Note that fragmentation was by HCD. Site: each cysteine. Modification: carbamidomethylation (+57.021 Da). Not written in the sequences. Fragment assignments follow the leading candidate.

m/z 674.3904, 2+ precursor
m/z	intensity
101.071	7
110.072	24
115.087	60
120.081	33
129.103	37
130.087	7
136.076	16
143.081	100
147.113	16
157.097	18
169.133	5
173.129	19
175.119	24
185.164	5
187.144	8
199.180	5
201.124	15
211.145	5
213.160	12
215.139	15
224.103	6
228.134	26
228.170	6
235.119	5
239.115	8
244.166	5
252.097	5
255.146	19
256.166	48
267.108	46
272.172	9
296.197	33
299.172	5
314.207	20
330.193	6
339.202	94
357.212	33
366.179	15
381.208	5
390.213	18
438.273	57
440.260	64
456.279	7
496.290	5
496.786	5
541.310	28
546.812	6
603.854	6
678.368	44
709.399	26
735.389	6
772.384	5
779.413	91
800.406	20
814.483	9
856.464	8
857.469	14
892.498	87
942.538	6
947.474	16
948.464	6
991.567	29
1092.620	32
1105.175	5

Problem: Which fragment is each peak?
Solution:
  175.12 y1 +R
  272.17 y2 +P
  440.26 y4 +PA
  541.31 y5 +T
  678.37 y6 +H
  779.41 y7 +T
  390.21 y7 2+
  892.50 y8 +L
  991.57 y9 +V
  496.29 y9 2+
  1092.62 y10 +T
  546.81 y10 2+
  143.08 b1 +[Carbamyl]-V
  256.17 b2 +L
  357.21 b3 +T
  456.28 b4 +V
  255.15 y2-NH3
  381.21 y7-H2O 2+
  339.20 b3-H2O
  438.27 b4-H2O
  115.09 a1
  228.17 a2
  173.13 int TV-CO
  185.16 int VL-CO
  187.14 int LT-CO
  201.12 int TV
  213.16 int VL
  215.14 int LT
  239.12 int TH
  296.20 int LTV-H2O
  314.21 int LTV
  110.07 Imm-H

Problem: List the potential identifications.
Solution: [Carbamyl]-VLTVLTHTPAPR
How sure: firm

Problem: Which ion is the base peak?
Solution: The signal at m/z 143.081 corresponds to b1, namely the first residue (V), charge 1+.

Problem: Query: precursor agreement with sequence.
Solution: By calculation the m/z is 674.3908, which means an error of -0.6 ppm.

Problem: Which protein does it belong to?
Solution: Tapasin (TAPBP, O15533), residues 158 to 169.

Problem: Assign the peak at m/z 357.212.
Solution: It is b3 at m/z 357.212: the first 3 residues (VLT), charge 1+.